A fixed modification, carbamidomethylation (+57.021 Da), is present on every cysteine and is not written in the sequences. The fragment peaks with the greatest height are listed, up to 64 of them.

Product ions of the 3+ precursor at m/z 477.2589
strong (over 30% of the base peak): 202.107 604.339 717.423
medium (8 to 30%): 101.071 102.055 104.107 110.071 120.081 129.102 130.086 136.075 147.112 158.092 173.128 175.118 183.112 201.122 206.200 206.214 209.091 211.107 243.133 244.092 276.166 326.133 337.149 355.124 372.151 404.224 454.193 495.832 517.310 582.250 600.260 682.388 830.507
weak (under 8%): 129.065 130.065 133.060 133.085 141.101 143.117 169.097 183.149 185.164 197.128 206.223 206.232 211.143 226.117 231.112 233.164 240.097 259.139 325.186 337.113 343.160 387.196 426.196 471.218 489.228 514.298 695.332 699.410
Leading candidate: EVDQQLLSIQTR
Match probability: 99%
Modified residues: none | Elemental formula: C60H104N18O22 | Theoretical neutral mass: 1428.7573 Da | Precursor error: -1.7 ppm | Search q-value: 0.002 | Species: Mus musculus
Ions assigned:
- y1, 175.118
- y2, 276.166
- y3, 404.224
- y4, 517.310
- y5, 604.339
- y6, 717.423
- y7, 830.507
- b5, 600.260
- y1-NH3, 158.092
- y2-NH3, 259.139
- y3-NH3, 387.196
- y6-H2O, 699.410
- b2-H2O, 211.107
- b3-H2O, 326.133
- b4-H2O, 454.193
- b5-H2O, 582.250
- b6-H2O, 695.332
- a1, 102.055
- a2, 201.122
- internal-DQ, 244.092
- internal-VDQ, 343.160
- internal-DQQ, 372.151
- internal-VDQQ, 471.218
- immonium Q, 101.071

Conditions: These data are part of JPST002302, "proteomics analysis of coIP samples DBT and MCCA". The sample derives from Mus musculus. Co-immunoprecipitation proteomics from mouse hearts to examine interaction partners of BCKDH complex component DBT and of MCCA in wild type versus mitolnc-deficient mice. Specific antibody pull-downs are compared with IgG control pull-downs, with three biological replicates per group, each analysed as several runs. The sample: genotype: wild type; treatment: anti-MCCA antibody pull-down. The protease here was trypsin. Acquisition: HCD on Q Exactive.